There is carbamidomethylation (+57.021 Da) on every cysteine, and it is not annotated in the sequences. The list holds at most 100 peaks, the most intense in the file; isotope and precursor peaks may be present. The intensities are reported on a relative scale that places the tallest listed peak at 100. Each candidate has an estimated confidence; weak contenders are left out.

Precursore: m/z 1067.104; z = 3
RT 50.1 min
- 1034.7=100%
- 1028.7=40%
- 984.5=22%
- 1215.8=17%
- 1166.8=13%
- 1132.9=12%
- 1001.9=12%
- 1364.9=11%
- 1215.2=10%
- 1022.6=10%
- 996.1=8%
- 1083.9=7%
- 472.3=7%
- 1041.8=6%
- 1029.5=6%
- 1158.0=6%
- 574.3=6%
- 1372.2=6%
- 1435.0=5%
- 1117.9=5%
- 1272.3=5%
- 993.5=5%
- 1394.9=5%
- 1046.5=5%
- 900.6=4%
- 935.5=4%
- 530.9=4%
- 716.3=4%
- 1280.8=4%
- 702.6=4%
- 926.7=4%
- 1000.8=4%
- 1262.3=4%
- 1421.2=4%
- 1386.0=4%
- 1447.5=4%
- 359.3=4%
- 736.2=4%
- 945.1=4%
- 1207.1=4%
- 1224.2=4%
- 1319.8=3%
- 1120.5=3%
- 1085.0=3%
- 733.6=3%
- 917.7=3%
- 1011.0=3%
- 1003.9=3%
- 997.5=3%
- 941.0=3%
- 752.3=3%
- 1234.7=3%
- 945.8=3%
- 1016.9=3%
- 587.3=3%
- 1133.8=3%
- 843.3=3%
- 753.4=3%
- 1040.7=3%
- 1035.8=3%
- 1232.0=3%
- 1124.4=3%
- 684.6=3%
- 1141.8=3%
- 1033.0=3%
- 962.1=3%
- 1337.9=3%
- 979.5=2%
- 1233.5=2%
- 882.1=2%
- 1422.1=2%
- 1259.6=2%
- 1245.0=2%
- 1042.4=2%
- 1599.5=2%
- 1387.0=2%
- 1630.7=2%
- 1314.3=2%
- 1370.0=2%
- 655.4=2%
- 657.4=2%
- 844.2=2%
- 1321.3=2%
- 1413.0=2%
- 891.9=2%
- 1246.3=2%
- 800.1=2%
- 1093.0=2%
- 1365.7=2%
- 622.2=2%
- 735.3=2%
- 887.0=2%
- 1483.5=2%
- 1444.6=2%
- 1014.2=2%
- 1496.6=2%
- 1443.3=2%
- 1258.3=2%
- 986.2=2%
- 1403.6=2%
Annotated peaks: y3 (359.3), y4 (472.3), y5 (587.3), y6 (716.3), y16++ (984.5), y20++ (1215.8), b6 (657.4), b9 (1046.5), b23++ (1364.9), b24++ (1421.2), y16-H3PO4++ (935.5), y18-H3PO4++ (1028.7), y19-H2O++ (1132.9), y20-H3PO4++ (1166.8), b24-H3PO4++ (1372.2), p-H3PO4+++ (1034.7)
Suggested sequence: LSLNNDIFEADS[Phospho]DS[Phospho]DQQSDTKEDISPR
Certainty: 75%
Alternative assignments: LSLNNDIFEADSDS[Phospho]DQQS[Phospho]DTKEDISPR (10%); LSLNNDIFEADS[Phospho]DSDQQS[Phospho]DTKEDISPR (5%)
Localization is not certain.
Organism: Mus musculus
Precursor neutral mass: 3198.290 Da

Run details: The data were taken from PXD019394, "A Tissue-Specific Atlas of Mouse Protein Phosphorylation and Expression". Organism: Mus musculus. Part of a tissue atlas of mouse protein expression and phosphorylation across nine tissues. These runs hold brain protein expression profiled by GeLC-MS, with 12 gel slices, and testis phosphoproteome profiled by SCX fractionation and IMAC enrichment, with 12 fractions each injected twice. Experimental condition: run type: fraction series; material: testis; extract: phosphopeptides, SCX-IMAC enrichment; fraction: 5. Protease for the digest: trypsin. Acquisition: CID on LTQ Orbitrap. Fragment m/z values are accurate only to about 0.5.